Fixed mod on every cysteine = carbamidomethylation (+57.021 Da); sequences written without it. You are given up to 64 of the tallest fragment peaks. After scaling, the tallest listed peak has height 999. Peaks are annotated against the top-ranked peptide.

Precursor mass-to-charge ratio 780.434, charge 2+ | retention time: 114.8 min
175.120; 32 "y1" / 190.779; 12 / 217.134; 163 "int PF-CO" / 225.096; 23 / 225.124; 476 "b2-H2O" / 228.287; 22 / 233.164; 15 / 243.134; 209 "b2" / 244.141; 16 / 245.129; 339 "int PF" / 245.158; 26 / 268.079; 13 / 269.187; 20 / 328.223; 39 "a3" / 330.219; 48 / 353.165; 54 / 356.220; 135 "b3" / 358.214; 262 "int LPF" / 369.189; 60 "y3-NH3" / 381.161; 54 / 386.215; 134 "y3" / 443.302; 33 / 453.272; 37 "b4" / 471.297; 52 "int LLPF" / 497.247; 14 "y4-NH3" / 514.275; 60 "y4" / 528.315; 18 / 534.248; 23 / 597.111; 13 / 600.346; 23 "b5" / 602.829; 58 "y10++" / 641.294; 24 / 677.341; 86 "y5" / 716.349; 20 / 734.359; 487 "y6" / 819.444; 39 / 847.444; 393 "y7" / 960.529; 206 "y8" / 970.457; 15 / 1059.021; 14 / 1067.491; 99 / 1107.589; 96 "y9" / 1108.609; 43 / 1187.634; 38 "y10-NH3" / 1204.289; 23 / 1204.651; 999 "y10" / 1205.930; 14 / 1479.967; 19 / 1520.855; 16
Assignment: (+42.01)-SLLPFILGYQPNR
Posterior probability: 99%
Modified residues: acetylation on the N-terminus
Formula: C74H114N18O19
Theoretical neutral mass: 1558.8508 Da
Explained intensity: 86%
Bonds covered: 10 of 12
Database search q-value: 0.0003
Source protein: Heat shock protein hsp20.1 (Hsp20.1, Q5R1P6)
Location: 2-14
Organism: Bombyx mori
Precursor neutral mass: 1558.853 Da

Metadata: organism=Bombyx mori. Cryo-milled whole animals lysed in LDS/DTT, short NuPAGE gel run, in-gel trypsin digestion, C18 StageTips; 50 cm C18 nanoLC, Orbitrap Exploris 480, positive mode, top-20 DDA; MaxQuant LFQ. Conditions of this sample: material: whole animal; time: pupa, day 3 post-pupation; stage: pupa. The protease used was trypsin. The instrument in this experiment was Orbitrap Exploris 480; ions were fragmented by HCD.